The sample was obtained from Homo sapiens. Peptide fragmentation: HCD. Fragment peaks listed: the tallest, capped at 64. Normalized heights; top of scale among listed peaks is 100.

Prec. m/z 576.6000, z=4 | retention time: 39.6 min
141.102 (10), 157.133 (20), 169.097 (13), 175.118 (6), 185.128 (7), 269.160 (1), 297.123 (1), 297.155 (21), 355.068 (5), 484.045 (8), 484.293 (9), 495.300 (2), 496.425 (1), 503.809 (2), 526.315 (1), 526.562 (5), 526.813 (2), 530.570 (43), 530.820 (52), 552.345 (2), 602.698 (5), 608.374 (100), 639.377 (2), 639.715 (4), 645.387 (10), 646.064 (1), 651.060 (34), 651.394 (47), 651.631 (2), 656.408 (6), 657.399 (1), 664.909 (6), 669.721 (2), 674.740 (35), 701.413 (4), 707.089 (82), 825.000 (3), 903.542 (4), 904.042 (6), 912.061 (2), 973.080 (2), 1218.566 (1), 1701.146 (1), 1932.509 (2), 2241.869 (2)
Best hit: ALPAQPAGLRPPKPPRPASLLR (confidence 90%)
Elemental formula: C105H179N33O25; Monoisotopic mass: 2302.3750 Da; Share of listed intensity explained: 87%; Neutral mass: 2302.371 Da; Residues the ladder does not order: A1-L2, P6-A7, G8-R10, P11-K13, P14-R16, P17-L21
Peak annotations: {"608.374": "y17(3+)", "707.089": "y20(3+)", "530.820": "y20(4+) iso1", "651.394": "y18(3+) iso1", "530.570": "y20(4+)", "674.740": "y19(3+)", "651.060": "y18(3+)", "297.155": "internal-PAQ", "157.133": "a2", "169.097": "internal-PA", "141.102": "internal-PA-28", "185.128": "b2", "664.909": "y12(2+)", "904.042": "y17-17(2+) iso1", "175.118": "y1", "656.408": "y6", "903.542": "y17-17(2+)", "912.061": "y17(2+)", "552.345": "y15(3+)", "639.377": "y6-17", "495.300": "y9-17(2+)", "503.809": "y9(2+)"}